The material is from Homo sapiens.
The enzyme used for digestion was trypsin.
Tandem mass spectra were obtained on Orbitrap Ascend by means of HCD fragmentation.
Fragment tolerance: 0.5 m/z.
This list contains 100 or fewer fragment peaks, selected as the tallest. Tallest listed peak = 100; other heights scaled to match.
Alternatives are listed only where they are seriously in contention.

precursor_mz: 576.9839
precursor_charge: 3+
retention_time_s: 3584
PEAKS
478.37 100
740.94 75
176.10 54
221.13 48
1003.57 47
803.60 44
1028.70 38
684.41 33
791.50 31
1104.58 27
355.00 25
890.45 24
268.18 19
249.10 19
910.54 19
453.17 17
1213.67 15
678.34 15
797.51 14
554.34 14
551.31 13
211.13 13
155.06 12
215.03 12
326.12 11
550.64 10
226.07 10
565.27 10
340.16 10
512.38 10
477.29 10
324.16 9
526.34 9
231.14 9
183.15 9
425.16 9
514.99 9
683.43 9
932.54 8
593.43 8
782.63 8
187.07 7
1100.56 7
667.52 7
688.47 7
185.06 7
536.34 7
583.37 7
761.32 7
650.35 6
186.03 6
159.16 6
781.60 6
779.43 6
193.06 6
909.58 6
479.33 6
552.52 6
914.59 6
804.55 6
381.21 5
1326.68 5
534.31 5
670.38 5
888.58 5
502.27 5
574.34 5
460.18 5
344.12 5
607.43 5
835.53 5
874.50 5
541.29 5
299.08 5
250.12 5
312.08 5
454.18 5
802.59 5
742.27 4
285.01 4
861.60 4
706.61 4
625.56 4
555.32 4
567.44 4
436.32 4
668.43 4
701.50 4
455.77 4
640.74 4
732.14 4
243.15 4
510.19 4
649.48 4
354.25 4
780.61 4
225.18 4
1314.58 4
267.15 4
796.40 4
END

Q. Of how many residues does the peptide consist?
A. Peptide length = 15 residues.

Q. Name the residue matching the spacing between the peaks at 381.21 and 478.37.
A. Spacing 97.16 -> proline (P), residue mass 97.05.

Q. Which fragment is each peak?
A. {"y1": 155.06, "y2": 268.18, "y3": 381.21, "y4": 478.37, "y5": 593.43, "y6": 706.61, "y7": 803.60, "y9": 1028.70, "y9²⁺": 514.99, "y10²⁺": 583.37, "y12²⁺": 684.41, "y13²⁺": 740.94, "y14²⁺": 791.50, "b2": 249.10, "b6": 701.50, "b9²⁺": 512.38, "y6-H2O": 688.47, "b2-H2O": 231.14, "b6-H2O": 683.43, "a2": 221.13, "y4 13C": 479.33, "y7 13C": 804.55}

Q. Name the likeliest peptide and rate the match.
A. FTISDHPQPIDPLLK(+8)
How sure: 0.99

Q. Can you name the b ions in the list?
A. b2, b6 and b9.